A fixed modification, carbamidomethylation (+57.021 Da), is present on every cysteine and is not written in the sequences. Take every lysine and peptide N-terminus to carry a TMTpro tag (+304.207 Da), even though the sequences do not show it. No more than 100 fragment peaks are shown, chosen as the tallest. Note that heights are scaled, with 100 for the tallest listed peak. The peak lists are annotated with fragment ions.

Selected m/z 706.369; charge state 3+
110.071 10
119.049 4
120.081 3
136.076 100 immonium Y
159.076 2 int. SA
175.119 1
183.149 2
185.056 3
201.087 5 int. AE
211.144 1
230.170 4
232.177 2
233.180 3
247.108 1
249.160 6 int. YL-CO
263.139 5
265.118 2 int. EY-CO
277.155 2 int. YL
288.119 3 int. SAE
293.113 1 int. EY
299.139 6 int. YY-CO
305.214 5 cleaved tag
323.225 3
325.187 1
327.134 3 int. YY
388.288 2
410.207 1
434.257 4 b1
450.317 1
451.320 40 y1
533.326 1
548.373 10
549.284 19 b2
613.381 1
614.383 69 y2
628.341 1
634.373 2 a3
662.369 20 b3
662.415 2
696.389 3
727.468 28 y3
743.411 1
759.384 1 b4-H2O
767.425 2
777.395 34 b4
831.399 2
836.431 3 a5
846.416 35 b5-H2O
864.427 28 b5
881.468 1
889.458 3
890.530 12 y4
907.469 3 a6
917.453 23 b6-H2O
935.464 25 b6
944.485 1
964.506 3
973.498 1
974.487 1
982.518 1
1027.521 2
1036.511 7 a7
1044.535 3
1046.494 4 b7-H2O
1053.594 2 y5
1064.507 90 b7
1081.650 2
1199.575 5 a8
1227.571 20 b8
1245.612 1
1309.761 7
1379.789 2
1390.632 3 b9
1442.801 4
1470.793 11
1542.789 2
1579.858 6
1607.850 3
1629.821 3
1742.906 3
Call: EDIDSAEYYLYK
Confidence: 0.99
PTMs: only the fixed ones
Calculated monoisotopic mass: 2116.0861 Da
Explained intensity: 82%
Cleavages seen: 11 of 11

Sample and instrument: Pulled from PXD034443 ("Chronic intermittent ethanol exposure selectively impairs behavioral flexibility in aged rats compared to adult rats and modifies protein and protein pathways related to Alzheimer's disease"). Sample origin: Rattus norvegicus. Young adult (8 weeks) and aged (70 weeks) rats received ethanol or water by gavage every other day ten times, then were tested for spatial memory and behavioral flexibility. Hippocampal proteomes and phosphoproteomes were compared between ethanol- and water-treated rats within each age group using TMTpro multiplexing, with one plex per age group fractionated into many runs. Conditions of this sample: material: hippocampus; time: aged (70 weeks old at start); tmt mix: ethanol gavage and water gavage rats; fraction: 16. Digestion was done with trypsin. The instrument in this experiment was Q Exactive HF.